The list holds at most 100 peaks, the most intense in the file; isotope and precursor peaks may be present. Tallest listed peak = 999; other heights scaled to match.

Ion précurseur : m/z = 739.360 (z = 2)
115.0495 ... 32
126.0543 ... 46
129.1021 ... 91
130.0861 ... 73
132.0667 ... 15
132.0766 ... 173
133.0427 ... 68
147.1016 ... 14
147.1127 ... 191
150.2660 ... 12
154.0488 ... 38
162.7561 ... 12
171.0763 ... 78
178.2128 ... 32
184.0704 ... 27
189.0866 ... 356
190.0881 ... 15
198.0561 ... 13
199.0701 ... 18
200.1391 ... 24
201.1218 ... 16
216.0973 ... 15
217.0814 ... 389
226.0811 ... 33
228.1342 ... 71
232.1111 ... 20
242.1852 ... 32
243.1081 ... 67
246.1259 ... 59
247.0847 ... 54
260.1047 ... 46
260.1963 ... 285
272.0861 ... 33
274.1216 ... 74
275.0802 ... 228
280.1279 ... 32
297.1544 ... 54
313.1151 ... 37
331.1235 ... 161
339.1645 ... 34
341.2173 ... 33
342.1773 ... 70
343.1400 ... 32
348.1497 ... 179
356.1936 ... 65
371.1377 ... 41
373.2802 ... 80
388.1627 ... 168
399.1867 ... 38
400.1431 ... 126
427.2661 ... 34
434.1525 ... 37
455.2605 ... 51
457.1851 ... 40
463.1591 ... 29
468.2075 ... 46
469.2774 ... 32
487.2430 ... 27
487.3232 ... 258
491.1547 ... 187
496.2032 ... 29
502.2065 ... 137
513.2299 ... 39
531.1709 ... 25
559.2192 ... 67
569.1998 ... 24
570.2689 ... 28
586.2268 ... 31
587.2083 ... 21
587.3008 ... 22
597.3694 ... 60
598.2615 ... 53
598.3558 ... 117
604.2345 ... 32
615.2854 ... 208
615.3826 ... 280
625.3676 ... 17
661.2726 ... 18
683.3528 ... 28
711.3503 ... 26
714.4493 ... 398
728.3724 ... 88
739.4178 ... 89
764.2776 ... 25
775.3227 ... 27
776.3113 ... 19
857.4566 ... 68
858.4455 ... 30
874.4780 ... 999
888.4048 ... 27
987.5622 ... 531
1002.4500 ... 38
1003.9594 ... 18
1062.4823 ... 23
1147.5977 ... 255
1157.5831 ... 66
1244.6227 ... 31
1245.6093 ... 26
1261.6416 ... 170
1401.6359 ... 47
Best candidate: SENC(cam)LC(cam)VQNILK, probability 0.99
PTMs: carbamidomethylation on C4 and carbamidomethylation on C6; Chemical formula: C60H104N18O21S2; Theoretical neutral mass: 1476.7065 Da; Backbone bonds with an ion: 10 of 11; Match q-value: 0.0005; Measured neutral mass: 1476.705 Da; Order not fixed by the main ion series: S1-E2
Identified fragments: 147.11 is y1 | 260.20 is y2 | 373.28 is y3 | 487.32 is y4 | 615.38 is y5 | 714.45 is y6 | 874.48 is y7 | 987.56 is y8 | 1147.60 is y9 | 1261.64 is y10 | 217.08 is b2 | 331.12 is b3 | 491.15 is b4 | 604.23 is b5 | 129.10 is y1-H2O | 130.09 is y1-NH3 | 242.19 is y2-H2O | 598.36 is y5-NH3 | 857.46 is y7-NH3 | 1244.62 is y10-NH3 | 199.07 is b2-H2O | 313.12 is b3-H2O | 586.23 is b5-H2O | 587.21 is b5-NH3 | 189.09 is a2 | 463.16 is a4 | 200.14 is VQ-CO internal | 228.13 is VQ internal | 232.11 is C(cam)V-CO internal | 243.11 is QN internal | 246.13 is C(cam)L-CO internal | 247.08 is NC(cam)-CO internal | 260.10 is C(cam)V internal | 274.12 is C(cam)L internal | 275.08 is NC(cam) internal | 341.22 is NIL internal | 342.18 is VQN internal | 356.19 is QNI internal | 388.16 is NC(cam)L internal | 434.15 is C(cam)LC(cam) internal | 455.26 is VQNI internal | 469.28 is QNIL internal | 502.21 is C(cam)VQN internal | 133.04 is imm(C(cam)) | 190.09 is a2 isotope

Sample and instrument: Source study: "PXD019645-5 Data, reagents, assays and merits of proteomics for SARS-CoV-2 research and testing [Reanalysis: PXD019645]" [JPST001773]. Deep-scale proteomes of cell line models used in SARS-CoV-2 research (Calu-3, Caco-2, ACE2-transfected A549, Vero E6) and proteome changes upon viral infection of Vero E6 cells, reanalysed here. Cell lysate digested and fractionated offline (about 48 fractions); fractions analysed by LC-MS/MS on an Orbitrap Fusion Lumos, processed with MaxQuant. enzyme=trypsin. The measurements were made on Orbitrap Fusion Lumos.